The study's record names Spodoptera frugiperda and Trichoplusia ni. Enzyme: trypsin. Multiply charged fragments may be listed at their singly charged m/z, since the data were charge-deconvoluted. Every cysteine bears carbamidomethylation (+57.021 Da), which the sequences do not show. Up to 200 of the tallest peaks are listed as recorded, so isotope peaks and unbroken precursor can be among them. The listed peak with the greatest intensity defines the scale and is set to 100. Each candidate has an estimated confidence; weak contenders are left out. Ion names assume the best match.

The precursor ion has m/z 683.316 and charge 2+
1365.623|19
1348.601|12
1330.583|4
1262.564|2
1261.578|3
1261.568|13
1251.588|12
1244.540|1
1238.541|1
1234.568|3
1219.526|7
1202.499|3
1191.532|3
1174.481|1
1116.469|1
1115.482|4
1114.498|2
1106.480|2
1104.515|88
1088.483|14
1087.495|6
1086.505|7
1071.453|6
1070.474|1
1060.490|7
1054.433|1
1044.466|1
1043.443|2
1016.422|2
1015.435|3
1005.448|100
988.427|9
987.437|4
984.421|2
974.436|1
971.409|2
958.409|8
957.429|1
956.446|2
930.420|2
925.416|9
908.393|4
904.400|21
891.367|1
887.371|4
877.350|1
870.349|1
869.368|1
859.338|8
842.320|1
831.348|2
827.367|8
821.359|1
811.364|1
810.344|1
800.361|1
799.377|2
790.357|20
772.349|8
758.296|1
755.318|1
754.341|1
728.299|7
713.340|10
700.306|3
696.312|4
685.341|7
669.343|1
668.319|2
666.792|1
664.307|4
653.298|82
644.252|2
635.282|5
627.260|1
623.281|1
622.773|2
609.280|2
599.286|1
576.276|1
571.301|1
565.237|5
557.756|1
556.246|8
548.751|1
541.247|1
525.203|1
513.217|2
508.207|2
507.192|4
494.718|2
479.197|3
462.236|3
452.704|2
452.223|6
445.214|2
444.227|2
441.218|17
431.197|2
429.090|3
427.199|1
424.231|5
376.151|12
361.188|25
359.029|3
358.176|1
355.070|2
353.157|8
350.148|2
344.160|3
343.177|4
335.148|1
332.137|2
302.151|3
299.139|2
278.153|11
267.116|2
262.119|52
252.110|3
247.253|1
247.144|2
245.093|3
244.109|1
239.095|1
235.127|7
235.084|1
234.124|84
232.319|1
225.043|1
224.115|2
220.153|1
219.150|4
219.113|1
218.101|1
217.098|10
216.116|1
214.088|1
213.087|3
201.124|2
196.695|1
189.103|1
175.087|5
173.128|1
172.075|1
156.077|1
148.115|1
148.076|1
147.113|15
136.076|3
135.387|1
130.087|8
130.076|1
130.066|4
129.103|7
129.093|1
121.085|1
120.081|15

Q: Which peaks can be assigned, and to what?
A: imm(F) (120.08), imm(F) 13C (121.09), y1-H2O (129.10), y1-NH3 (130.09), imm(Y) (136.08), y1 (147.11), y1 13C (148.12), int VT-CO (173.13), int VT (201.12), int PD (213.09), int FV-CO (219.15), int FV-CO 13C (220.15), int NH-CO (224.12), a2 (234.12), a2 13C (235.13), b2-H2O (244.11), b2-NH3 (245.09), int FV (247.14), int NH (252.11), b2 (262.12), y2 (278.15), int TNH-H2O (335.15), b3-H2O (343.18), b3-NH3 (344.16), int HPD (350.15), int TNH (353.16), b3 (361.19), int PDY (376.15), y3 (441.22), b4-H2O (444.23), int VTNH (452.22), y7²⁺ (452.70), b4 (462.24), y8-NH3²⁺ (494.72), int PDYM (507.19), y4 (556.25), b5 (576.28), y5-H2O (635.28), y5 (653.30), a6 (685.34), b6-NH3 (696.31), b6 (713.34), y6-H2O (772.35), y6 (790.36), y7-NH3 (887.37), y7 (904.40), b8-NH3 (908.39), b8 (925.42), y8-H2O (987.44), y8-NH3 (988.43), y8 (1005.45), a9 (1060.49), b9-H2O (1070.47), b9-NH3 (1071.45), y9-H2O (1086.51), y9-NH3 (1087.50), b9 (1088.48), y9 (1104.52), a10 (1191.53), b10-NH3 (1202.50), b10 (1219.53), y10-NH3 (1234.57), y10 (1251.59), parent (1365.62)

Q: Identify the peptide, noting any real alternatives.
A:
- NFVTNHPDYMK (0.99)

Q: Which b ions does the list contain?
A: b2, b3, b4, b5, b6, b8, b9 and b10.

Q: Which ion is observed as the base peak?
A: For m/z 1005.448, the assignment is y8: the last 8 residues (TNHPDYMK), charge 1+.

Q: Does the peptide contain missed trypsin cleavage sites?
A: The peptide contains none.